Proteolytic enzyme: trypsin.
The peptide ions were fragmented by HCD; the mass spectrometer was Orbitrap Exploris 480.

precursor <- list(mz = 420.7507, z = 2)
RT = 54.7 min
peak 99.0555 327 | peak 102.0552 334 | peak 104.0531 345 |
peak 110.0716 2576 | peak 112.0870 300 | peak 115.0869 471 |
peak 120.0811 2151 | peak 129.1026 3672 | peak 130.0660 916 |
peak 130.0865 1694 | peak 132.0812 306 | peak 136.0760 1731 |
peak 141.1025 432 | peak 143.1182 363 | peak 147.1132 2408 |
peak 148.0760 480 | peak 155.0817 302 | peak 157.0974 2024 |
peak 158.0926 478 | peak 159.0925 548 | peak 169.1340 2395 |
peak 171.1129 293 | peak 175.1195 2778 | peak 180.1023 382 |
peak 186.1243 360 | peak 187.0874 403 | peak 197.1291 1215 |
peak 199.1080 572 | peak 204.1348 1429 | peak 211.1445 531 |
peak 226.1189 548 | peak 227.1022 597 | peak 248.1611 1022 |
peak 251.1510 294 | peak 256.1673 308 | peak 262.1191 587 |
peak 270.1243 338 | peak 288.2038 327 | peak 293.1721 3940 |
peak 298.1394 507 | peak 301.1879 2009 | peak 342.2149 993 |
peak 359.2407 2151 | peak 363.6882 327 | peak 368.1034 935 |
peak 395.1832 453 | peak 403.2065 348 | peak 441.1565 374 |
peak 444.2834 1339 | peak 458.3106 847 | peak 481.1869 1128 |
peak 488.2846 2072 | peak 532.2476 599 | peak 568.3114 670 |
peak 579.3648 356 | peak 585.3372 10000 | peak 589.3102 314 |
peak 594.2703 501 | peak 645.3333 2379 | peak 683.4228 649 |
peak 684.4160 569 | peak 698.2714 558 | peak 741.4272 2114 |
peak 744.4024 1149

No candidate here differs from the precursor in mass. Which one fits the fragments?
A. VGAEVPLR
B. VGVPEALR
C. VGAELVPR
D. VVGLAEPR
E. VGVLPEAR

Option B.

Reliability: 99%
Interpreted peaks: {"y1 +R": 175.1195, "y2 +L": 288.2038, "y3 +A": 359.2407, "y4 +E": 488.2846, "y5 +P": 585.3372, "y5(2+)": 293.1721, "y7 +GV": 741.4272, "b2 +VG": 157.0974, "b3 +V": 256.1673, "y1-NH3": 158.0926, "y3-NH3": 342.2149, "y5-NH3": 568.3114, "a2": 129.1026, "internal VP-CO": 169.1340, "internal VP": 197.1291, "internal PE-CO": 199.1080, "internal PE": 227.1022, "internal PEA": 298.1394, "immonium E": 102.0552, "immonium R-NH3": 112.0870}